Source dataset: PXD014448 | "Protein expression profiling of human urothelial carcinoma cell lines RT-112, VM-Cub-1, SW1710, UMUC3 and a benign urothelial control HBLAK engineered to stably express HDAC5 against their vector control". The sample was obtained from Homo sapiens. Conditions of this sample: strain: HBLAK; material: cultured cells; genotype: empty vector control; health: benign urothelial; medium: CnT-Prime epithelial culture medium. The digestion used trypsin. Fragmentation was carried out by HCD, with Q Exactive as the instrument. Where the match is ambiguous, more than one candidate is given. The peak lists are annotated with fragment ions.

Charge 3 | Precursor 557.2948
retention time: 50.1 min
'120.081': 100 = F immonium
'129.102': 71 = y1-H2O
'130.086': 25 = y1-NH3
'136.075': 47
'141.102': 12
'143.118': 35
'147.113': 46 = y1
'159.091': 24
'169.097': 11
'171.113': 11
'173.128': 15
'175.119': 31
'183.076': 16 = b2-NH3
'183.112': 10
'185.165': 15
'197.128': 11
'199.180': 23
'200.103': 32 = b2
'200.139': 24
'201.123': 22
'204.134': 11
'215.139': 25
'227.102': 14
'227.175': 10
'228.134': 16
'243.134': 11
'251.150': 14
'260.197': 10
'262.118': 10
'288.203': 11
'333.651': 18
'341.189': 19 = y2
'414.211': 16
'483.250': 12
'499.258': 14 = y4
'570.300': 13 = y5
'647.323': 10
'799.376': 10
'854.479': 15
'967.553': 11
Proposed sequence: AQIINDAFNLASAH(+57.02)K (confidence 40%)